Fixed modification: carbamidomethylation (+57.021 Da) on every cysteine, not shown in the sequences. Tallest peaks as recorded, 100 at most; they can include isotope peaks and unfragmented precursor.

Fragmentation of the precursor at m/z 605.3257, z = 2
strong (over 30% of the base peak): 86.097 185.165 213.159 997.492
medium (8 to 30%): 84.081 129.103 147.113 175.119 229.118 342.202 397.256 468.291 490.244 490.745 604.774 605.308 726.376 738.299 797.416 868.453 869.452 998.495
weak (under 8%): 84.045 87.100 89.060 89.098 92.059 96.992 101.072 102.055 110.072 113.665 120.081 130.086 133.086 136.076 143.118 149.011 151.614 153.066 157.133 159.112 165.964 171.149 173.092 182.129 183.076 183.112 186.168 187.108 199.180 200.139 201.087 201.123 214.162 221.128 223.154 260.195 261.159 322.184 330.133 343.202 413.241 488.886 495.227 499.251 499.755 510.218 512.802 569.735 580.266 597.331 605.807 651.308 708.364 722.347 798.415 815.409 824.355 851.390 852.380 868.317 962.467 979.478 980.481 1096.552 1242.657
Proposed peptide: LVEAAEEAHLK - 99%
PTMs: none
Chemical formula: C53H88N14O18
Explained intensity: 77%
Cleavages seen: 10 of 10
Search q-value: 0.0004
From protein: Voltage-dependent calcium channel subunit alpha-2/delta-3 (Cacna2d3, Q9Z1L5)
Location: 109-119
Precursor neutral mass: 1208.637 Da
Residues whose order the peaks leave open: none
Explained peaks: Imm-E-H2O = 84.045; Imm-K-NH3 = 84.081; Imm-L/I = 86.097; Imm-L/I isotope = 87.100; Imm-E = 102.055; Imm-H = 110.072; y1-H2O = 129.103; y1-NH3 = 130.086; y1 = 147.113; internal-EA-CO = 173.092; internal-EA-H2O = 183.076; a2 = 185.165; a2 isotope = 186.168; internal-EA = 201.087; internal-VE-CO = 201.123; b2 = 213.159; b2 isotope = 214.162; internal-VE = 229.118; y2 = 260.195; internal-AHL = 322.184; b3 = 342.202; b3 isotope = 343.202; y3 = 397.256; b4 = 413.241; y4 = 468.291; y9-H2O²⁺ = 490.244; y9-H2O²⁺ isotope = 490.745; y9²⁺ = 499.251; y9²⁺ isotope = 499.755; y5 = 597.331; y6-H2O = 708.364; y6 = 726.376; y7 = 797.416; y7 isotope = 798.415; y8 = 868.453; y8 isotope = 869.452; y9-H2O = 979.478; y9-H2O isotope = 980.481; y9 = 997.492; y9 isotope = 998.495; y10 = 1096.552

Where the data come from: Sampled organism(s): Mus musculus. Conditions of this sample: medium: heavy lysine (13C6-lysine) diet. Enzymatic digestion was performed using trypsin. For these measurements the instrument was Q Exactive and fragmentation was done by HCD.